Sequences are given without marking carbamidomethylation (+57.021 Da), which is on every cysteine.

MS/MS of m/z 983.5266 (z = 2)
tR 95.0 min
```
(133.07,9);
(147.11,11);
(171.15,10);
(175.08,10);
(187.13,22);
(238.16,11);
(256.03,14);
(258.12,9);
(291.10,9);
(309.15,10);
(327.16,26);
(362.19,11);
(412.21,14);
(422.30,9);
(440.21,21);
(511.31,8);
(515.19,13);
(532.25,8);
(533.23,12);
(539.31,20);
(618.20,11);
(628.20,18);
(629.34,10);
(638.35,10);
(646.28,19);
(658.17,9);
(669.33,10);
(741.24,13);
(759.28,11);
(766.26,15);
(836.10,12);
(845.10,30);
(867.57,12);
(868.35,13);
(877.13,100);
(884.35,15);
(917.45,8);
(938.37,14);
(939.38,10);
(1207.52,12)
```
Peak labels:
147.11 y1+ +K
291.10 y3+ +SG
362.19 y4+ +A
532.25 y6+ +AV
669.33 y7+ +H
884.35 y9+ +NT
1207.52 y12+ +PLL
533.23 b5+
646.28 b6+ +L
759.28 b7+ +L
187.13 y2-NH3+
515.19 b5-H2O+
628.20 b6-H2O+
171.15 a2+
618.20 a6+
Possible sequences:
#1 TPCSSLLPLLNTHAVASGK (high)
Mods: only the fixed ones
Mass error: +1.7 ppm
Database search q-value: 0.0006
From protein: SPATS2-like protein (Spats2l, Q91WJ7)
Location: 365-383
Taxon: Mus musculus

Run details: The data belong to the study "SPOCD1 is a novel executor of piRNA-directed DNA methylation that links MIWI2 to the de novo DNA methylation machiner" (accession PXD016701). The material is from Mus musculus. Conditions of this sample: material: foetal testis; time: embryonic day 16.5; genotype: Spocd1 HA-tagged (Spocd1HA/+); treatment: benzonase; extract: anti-HA immunoprecipitation. The sample was digested using trypsin. Peptides were fragmented with HCD and the spectra were recorded on Orbitrap Fusion Lumos. Fragment tolerance: 0.5 m/z.